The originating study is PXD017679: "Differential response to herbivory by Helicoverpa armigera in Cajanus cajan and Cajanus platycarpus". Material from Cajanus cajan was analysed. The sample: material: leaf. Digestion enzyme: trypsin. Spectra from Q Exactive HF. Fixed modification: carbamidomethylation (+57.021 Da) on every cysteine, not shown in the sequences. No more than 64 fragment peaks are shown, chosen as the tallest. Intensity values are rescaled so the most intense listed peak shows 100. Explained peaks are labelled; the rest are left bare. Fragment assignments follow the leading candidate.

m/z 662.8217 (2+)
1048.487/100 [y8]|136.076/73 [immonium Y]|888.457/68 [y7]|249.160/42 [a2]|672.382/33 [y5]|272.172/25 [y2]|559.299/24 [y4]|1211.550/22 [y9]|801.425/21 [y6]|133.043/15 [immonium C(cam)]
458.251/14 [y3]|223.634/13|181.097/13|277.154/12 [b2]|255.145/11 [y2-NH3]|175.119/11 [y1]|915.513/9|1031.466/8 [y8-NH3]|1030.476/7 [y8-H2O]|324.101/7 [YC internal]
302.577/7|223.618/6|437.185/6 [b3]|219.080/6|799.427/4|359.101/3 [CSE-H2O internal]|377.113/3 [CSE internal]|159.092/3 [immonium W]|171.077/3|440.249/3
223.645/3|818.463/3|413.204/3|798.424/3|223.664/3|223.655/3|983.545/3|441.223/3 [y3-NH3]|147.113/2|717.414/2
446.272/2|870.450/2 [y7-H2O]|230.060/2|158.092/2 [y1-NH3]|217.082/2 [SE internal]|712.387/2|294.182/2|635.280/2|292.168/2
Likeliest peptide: IYCSELTWPR [secure]
Mods: only the fixed ones | Chemical formula: C60H89N15O17S | Calculated mass: 1323.6282 Da | Cleavages seen: 9 of 9 | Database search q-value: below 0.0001 | Protein: 1-deoxy-D-xylulose-5-phosphate reductoisomerase (KK1_043698, A0A151QY97) | Location: 357-366 | Order not shown by the fragments: none